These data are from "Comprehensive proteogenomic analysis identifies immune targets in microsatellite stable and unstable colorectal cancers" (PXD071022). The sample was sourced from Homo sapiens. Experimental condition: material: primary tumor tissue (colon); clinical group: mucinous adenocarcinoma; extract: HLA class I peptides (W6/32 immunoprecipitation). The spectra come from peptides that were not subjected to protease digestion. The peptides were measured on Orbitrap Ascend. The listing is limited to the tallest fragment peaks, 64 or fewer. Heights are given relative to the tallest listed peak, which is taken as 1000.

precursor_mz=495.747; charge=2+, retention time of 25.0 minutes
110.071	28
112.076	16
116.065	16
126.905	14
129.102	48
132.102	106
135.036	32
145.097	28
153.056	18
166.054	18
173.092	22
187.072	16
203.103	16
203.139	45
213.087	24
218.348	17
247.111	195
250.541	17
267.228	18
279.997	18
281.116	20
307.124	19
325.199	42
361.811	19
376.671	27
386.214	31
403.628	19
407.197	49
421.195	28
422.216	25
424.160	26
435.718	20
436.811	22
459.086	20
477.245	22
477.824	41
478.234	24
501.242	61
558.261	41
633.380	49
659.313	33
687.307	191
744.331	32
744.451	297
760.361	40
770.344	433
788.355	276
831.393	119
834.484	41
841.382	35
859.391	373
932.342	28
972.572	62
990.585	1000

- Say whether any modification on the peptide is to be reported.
  No, none.

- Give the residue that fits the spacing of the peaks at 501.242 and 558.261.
  The residue mass of glycine (G) is 57.021, which matches the gap of 57.019.

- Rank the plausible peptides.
  RTQDGETAL
Posterior probability: 0.99

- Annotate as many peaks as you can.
  132.102 is y1, 203.139 is y2, 386.214 is b3, 421.195 is b8-H2O^2, 501.242 is b4, 558.261 is b5, 659.313 is a6, 687.307 is b6, 760.361 is a7, 770.344 is b7-H2O, 788.355 is b7, 831.393 is a8, 841.382 is b8-H2O, 859.391 is b8